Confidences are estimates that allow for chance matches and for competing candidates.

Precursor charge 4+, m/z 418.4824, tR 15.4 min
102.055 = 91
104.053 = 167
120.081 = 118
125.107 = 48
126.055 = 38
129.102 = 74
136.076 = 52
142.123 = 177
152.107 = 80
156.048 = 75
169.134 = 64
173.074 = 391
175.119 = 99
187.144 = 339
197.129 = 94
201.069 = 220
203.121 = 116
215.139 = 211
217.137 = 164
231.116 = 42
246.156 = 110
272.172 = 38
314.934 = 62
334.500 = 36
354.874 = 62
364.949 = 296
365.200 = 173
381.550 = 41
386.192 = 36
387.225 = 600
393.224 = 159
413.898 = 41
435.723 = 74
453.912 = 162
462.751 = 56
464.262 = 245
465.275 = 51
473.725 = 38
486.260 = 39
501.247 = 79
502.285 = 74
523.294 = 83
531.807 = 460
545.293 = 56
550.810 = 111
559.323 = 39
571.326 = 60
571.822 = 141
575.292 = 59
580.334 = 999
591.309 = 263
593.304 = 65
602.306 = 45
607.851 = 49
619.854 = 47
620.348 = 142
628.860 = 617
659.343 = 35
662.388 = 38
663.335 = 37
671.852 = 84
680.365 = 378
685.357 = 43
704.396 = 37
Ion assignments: immonium F (120.081); int PC-CO (173.074); y1 (175.119); a2 (187.144); b2-H2O (197.129); int PC (201.069); b2 (215.139); y2 (272.172); y8 3+ (354.874); y12 4+ (364.949); y12 4+ M+1 (365.200); y9 3+ (387.225); y11 3+ (453.912); y12 3+ (486.260); y8-NH3 2+ (523.294); y8 2+ (531.807); y9-NH3 2+ (571.822); y9 2+ (580.334); y10-NH3 2+ (620.348); y10 2+ (628.860); y5 (662.388); y11-NH3 2+ (671.852); y11 2+ (680.365)
Rank 1: LTPCPPPFRPHRPR (prob. 99%)
Modified residues: none
Formula: C76H119N25O16S
Calculated mass: 1669.8987 Da
Bond coverage: 8 of 13
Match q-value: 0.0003
Protein: Uncharacterized protein (Amuc_1456, B2UL05)
Species: Akkermansia muciniphila
Neutral mass: 1669.900 Da
Order taken from the database: L1-T2, P7-R9, P10-R12

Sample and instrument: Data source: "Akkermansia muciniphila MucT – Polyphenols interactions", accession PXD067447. The sample analysed here came from Akkermansia muciniphila ATCC BAA-835. Conditions of this sample: strain: MucT (ATCC BAA-835); material: cells; medium: basal medium; treatment: vehicle control; time: 12 h. The enzyme used for digestion was trypsin. Instrument: Orbitrap Exploris 480; fragmentation: HCD.